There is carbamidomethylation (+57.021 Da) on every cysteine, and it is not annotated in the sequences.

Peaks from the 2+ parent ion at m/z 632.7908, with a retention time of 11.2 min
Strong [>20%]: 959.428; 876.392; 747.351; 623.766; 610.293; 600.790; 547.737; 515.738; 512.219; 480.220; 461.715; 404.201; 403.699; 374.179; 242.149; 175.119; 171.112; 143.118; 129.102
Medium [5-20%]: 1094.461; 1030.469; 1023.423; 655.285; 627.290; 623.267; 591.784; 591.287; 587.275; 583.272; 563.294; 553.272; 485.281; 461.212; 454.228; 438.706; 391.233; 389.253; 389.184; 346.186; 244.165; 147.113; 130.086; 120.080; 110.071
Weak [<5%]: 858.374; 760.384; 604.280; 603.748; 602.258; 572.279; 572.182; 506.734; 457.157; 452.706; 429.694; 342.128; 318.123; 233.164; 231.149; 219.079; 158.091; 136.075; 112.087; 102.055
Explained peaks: 175.119: y1; 553.272: y5; 610.293: y6; 747.351: y7; 374.179: y7²⁺; 876.392: y8; 1023.423: y9; 512.219: y9²⁺; 1094.461: y10; 547.737: y10²⁺; 604.280: y11²⁺; 171.112: b2; 242.149: b3; 389.184: b4; 655.285: b6; 158.091: y1-NH3; 429.694: y8-H2O²⁺; 959.428: y9-CH4SO; 480.220: y9-CH4SO²⁺; 1030.469: y10-CH4SO; 515.738: y10-CH4SO²⁺; 572.279: y11-CH4SO²⁺; 454.228: b5-CH4SO; 591.287: b6-CH4SO; 143.118: a2; 627.290: a6; 600.790: parent-CH4SO²⁺; 219.079: internal-AM(+15.99); 102.055: immonium E; 110.071: immonium H; 112.087: immonium R-NH3; 136.075: immonium Y
Leading candidate: GLAM(+15.99)EHGGSYAR - high, 99%
Modified residues: oxidation on M4
Formula: C52H81N17O18S
Calculated monoisotopic mass: 1263.5666 Da
Precursor error: +0.3 ppm
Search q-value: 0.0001
Protein match: Plasmalemma vesicle-associated protein (PLVAP, Q9BX97)
Residues: 2-13
Taxon: Homo sapiens
Stretches of unproven order: G8-A11

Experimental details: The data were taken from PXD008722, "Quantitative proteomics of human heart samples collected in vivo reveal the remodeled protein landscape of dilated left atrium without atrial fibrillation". Species of origin: Homo sapiens. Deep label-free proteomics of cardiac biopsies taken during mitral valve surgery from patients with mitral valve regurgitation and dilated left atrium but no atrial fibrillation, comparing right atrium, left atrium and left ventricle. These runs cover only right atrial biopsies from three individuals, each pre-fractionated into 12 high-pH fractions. The sample: material: right atrium biopsy; clinical group: mitral valve regurgitation; fraction: 2. Digest: trypsin. MS instrument: Q Exactive | fragmentation: HCD.